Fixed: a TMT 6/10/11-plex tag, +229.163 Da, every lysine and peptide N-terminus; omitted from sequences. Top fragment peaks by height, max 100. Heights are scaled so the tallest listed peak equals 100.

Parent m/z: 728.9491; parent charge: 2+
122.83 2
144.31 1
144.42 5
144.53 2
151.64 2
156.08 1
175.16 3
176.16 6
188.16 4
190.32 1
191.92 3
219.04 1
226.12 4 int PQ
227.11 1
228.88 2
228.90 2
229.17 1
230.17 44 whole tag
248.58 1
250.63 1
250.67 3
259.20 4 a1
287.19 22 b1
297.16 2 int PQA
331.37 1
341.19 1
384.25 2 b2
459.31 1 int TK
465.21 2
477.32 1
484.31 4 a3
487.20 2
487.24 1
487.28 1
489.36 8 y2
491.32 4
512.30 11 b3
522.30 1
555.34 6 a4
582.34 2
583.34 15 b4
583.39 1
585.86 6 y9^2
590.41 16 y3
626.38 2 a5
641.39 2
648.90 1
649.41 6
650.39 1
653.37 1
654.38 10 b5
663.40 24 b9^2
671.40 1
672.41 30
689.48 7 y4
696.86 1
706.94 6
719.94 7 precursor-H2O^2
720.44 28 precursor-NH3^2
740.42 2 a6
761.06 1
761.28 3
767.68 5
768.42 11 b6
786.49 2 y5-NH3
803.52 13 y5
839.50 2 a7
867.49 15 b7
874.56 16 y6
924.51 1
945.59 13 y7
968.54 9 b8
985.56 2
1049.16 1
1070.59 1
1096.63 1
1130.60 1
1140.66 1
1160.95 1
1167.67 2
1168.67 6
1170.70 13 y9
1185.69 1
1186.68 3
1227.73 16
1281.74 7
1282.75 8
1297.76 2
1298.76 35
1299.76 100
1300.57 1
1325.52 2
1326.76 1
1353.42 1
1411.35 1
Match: GPQAANVTKL (confidence 99%)
PTMs: only the fixed ones; Chemical formula: C59[13C]8H115N15[15N]2O18; Error: +1.5 ppm; Backbone bonds with an ion: 9 of 9; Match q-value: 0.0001; Source protein: Cold-shock protein (BWR10_02770, A0A0D6UDG8); Species: Lacticaseibacillus rhamnosus

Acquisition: Species sampled: Lacticaseibacillus rhamnosus. Recorded for this sample: strain: BS-Pro-8 (KCTC 15876BP); material: bacterial vesicles (extracellular vesicles and cell-derived vesicles, pooled); method: TMT 6-plex, nano-LC C18, Orbitrap Exploris 480; tmt channels: extracellular vesicles and cell-derived vesicles. Digestion: trypsin. For these spectra the fragmentation method was HCD.